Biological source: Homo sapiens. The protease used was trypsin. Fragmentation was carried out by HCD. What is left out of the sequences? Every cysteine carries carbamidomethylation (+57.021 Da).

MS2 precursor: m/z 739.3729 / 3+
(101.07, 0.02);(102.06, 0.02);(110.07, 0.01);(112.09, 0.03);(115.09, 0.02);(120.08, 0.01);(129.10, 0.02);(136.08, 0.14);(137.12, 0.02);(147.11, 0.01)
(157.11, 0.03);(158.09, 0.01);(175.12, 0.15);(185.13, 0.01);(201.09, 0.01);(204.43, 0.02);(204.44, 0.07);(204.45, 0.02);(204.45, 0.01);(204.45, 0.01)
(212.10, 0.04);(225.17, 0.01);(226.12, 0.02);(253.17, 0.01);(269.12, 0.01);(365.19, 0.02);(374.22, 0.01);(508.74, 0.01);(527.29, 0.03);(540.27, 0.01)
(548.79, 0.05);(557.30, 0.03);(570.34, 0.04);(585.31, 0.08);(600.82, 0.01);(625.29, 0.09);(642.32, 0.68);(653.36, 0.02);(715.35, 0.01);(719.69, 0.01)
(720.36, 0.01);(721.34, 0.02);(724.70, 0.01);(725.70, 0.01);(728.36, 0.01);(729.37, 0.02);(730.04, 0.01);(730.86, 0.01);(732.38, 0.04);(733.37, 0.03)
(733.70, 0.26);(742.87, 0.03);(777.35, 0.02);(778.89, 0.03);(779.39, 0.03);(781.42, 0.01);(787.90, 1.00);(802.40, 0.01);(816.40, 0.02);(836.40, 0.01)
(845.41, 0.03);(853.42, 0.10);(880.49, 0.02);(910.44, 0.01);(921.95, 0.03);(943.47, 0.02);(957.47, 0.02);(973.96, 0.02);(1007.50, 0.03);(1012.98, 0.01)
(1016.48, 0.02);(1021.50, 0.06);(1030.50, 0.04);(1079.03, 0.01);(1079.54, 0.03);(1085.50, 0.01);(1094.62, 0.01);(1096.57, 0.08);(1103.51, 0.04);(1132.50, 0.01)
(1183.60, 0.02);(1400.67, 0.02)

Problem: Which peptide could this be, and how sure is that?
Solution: {"RLQEDPNYSPQRFPNAQR": "almost certain, 99%"}

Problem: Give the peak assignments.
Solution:
101.07,immonium Q
102.06,immonium E
112.09,immonium R-NH3
120.08,immonium F
136.08,immonium Y
157.11,y1-H2O
158.09,y1-NH3
175.12,y1
212.10,int. PN
226.12,int. PQ
253.17,b2-NH3
374.22,y3
508.74,b8 2+
527.29,b4
548.79,y9-NH3 2+
557.30,y9 2+
585.31,y5
600.82,y10 2+
625.29,b5-NH3
642.32,b5
715.35,y6-NH3
730.86,y12-NH3 2+
732.38,y6
733.37,prec-H2O 3+
733.70,prec-NH3 3+
742.87,b12 2+
778.89,y13-H2O 2+
779.39,y13-NH3 2+
787.90,y13 2+
816.40,b13 2+
836.40,b7-NH3
845.41,y14 2+
853.42,b7
921.95,b15 2+
957.47,b16 2+
973.96,y16 2+
1012.98,b17-NH3 2+
1016.48,b8
1021.50,b17 2+
1030.50,y17 2+
1085.50,b9-H2O
1096.57,y9-NH3
1103.51,b9
1183.60,y10-NH3

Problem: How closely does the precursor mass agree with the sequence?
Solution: The expected m/z is 739.3700, making the error +3.9 ppm.

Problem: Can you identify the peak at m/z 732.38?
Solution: Identity of m/z 732.38: y6 - the last 6 residues (FPNAQR), charge 1+.

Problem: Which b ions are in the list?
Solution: b4, b5, b7, b8, b9, b12, b13, b15, b16 and b17.

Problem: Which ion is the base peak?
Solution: Assignment for m/z 787.90: y13 2+, i.e. the last 13 residues (PNYSPQRFPNAQR), charge 2+.